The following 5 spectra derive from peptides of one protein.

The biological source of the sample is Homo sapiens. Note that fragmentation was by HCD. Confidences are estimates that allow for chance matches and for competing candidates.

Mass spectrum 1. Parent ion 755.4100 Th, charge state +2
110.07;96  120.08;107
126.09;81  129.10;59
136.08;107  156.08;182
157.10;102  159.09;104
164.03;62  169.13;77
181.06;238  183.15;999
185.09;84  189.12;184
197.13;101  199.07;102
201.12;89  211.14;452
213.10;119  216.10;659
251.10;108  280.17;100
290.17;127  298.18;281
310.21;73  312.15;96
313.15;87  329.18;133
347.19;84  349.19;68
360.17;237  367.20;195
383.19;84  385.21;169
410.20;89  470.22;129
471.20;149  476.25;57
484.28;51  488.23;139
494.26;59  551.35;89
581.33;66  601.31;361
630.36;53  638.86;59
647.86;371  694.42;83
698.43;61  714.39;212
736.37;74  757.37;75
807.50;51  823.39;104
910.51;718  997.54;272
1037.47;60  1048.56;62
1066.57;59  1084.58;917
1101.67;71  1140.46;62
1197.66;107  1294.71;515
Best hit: SQPISSPVILQFGH
Match confidence: almost certain
Other possibilities: none
Peak identities: immonium H = 110.07, immonium F = 120.08, y1 = 156.08, int(SP-CO) = 157.10, int(PV-CO) = 169.13, int(PI-CO) = 183.15, int(SP) = 185.09, int(PV) = 197.13, b2-NH3 = 199.07, int(IS) = 201.12, int(PI) = 211.14, y2 = 213.10, b2 = 216.10, int(PIS-H2O) = 280.17, int(PIS) = 298.18, int(PVI) = 310.21, b3 = 313.15, y3 = 360.17, int(PISS) = 385.21, y4-H2O = 470.22, y4-NH3 = 471.20, y4 = 488.23, int(PVILQ) = 551.35, int(PISSPV) = 581.33, y5 = 601.31, y12-H2O++ = 638.86, y12++ = 647.86, int(PVILQF) = 698.43, y6 = 714.39, y8 = 910.51, y9 = 997.54, y10-H2O = 1066.57, y10 = 1084.58, y11 = 1197.66, y12 = 1294.71

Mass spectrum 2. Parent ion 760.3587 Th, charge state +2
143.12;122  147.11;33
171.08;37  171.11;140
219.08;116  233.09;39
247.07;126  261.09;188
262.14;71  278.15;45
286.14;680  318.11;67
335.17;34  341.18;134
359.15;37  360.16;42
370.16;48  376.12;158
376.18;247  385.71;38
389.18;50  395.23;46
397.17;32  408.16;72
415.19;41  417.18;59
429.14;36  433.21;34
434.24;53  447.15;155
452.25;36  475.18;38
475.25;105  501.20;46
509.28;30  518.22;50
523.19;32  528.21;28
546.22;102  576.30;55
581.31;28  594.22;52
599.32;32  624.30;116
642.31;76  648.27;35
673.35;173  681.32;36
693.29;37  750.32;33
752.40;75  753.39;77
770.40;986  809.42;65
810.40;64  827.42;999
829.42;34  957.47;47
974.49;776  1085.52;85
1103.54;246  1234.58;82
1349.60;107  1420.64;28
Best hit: VADMEFGPPTVNDK
Match confidence: almost certain
Other possibilities: none
Peak identities: a2 = 143.12, y1 = 147.11, b2 = 171.11, int(DM-CO) = 219.08, int(ME-CO) = 233.09, int(DM) = 247.07, int(ME) = 261.09, y2 = 262.14, b3 = 286.14, int(ADM) = 318.11, y3-NH3 = 359.15, int(DME) = 376.12, y3 = 376.18, y7++ = 385.71, a4 = 389.18, int(PPTV) = 395.23, int(MEF) = 408.16, b4 = 417.18, int(ADME) = 447.15, y4 = 475.25, a5 = 518.22, int(DMEF) = 523.19, b5-H2O = 528.21, b5 = 546.22, y5 = 576.30, int(PPTVND) = 624.30, y6 = 673.35, b6 = 693.29, b7 = 750.32, y7-H2O = 752.40, y7 = 770.40, y8-H2O = 809.42, y8-NH3 = 810.40, y8 = 827.42, y9-NH3 = 957.47, y9 = 974.49, y10-H2O = 1085.52, y10 = 1103.54, y11 = 1234.58, y12 = 1349.60, y13 = 1420.64

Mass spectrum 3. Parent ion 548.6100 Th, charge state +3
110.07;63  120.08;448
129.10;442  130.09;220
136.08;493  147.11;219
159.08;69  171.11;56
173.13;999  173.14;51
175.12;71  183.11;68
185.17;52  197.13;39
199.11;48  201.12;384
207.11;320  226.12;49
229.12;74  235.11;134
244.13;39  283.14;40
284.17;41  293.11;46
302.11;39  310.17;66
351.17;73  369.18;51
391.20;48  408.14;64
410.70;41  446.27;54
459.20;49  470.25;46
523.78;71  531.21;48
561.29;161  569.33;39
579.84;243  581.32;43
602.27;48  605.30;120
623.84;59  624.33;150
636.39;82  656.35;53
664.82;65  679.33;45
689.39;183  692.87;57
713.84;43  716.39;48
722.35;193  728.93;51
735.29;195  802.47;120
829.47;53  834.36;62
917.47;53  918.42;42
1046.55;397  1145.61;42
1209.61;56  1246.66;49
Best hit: TVSFYEDLKNHYK
Match confidence: almost certain
Other possibilities: none
Peak identities: immonium H = 110.07, immonium F = 120.08, y1-H2O = 129.10, y1-NH3 = 130.09, immonium Y = 136.08, y1 = 147.11, a2 = 173.13, b2-H2O = 183.11, b2 = 201.12, int(SF-CO) = 207.11, int(DL) = 229.12, int(SF) = 235.11, int(YE) = 293.11, y2 = 310.17, int(YED) = 408.14, y8++ = 523.78, y9++ = 605.30, y11-NH3++ = 713.84, y11++ = 722.35, y6 = 802.47, y7 = 917.47, y9 = 1209.61

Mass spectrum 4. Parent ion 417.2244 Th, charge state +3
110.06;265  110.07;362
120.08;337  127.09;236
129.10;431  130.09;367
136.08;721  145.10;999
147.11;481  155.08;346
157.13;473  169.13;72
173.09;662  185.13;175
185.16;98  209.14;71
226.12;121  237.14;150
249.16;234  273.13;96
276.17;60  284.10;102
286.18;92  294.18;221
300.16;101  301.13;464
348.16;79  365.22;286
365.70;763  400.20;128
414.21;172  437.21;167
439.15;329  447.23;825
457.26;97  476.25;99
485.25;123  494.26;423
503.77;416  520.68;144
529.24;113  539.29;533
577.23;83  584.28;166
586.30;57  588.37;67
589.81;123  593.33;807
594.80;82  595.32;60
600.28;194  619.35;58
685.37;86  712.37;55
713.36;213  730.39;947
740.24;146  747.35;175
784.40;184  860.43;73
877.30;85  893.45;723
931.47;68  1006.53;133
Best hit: ATALYHVEAFK
Match confidence: almost certain
Other possibilities: none
Peak identities: immonium H = 110.07, immonium F = 120.08, y1-H2O = 129.10, y1-NH3 = 130.09, immonium Y = 136.08, a2 = 145.10, y1 = 147.11, b2-H2O = 155.08, int(AL-CO) = 157.13, b2 = 173.09, int(AL) = 185.13, int(HV-CO) = 209.14, b3-H2O = 226.12, int(HV) = 237.14, int(YH-CO) = 273.13, y2-H2O = 276.17, int(TAL) = 286.18, y2 = 294.18, int(VEA) = 300.16, int(YH) = 301.13, y3 = 365.22, y6++ = 365.70, int(YHV) = 400.20, int(LYH) = 414.21, int(HVEA) = 437.21, y7++ = 447.23, y4-H2O = 476.25, int(ALYH) = 485.25, y4 = 494.26, y8++ = 503.77, int(YHVE) = 529.24, y9++ = 539.29, y10++ = 589.81, y5 = 593.33, y6-H2O = 712.37, y6-NH3 = 713.36, y6 = 730.39, y7 = 893.45, y8 = 1006.53

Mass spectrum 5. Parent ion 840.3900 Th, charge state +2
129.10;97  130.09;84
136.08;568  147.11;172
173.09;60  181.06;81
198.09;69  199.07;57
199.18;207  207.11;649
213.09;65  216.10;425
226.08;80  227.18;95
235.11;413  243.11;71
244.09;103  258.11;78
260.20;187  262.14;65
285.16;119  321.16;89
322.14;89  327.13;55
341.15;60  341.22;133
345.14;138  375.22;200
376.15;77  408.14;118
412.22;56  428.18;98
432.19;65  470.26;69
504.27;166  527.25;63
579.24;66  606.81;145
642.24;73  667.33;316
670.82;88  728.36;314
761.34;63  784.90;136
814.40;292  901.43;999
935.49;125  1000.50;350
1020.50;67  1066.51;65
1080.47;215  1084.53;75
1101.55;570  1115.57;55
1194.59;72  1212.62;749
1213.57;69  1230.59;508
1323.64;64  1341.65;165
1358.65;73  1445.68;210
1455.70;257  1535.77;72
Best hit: AYSQETVSFYEDLK
Match confidence: highly likely
Other possibilities: none
Peak identities: y1-H2O = 129.10, y1-NH3 = 130.09, immonium Y = 136.08, y1 = 147.11, int(SQ-H2O) = 198.09, a2 = 207.11, int(SQ) = 216.10, b2 = 235.11, int(QE) = 258.11, y2 = 260.20, b3 = 322.14, int(SQE-H2O) = 327.13, int(SQE) = 345.14, y3 = 375.22, int(YED) = 408.14, b4-H2O = 432.19, y4 = 504.27, b5 = 579.24, y5 = 667.33, y11-H2O++ = 670.82, b7-H2O = 761.34, y6 = 814.40, y7 = 901.43, y8 = 1000.50, y9-NH3 = 1084.53, y9 = 1101.55, y10 = 1230.59, y11 = 1358.65, y12 = 1445.68

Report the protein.
Multiple inositol polyphosphate phosphatase 1 (MINPP1, Q9UNW1).

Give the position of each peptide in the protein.
VADMEFGPPTVNDK (211-224), ATALYHVEAFK (243-253), SQPISSPVILQFGH (357-370), AYSQETVSFYEDLK (446-459), TVSFYEDLKNHYK (451-463).

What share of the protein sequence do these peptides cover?
The covered part amounts to 57 of 487 residues (12%).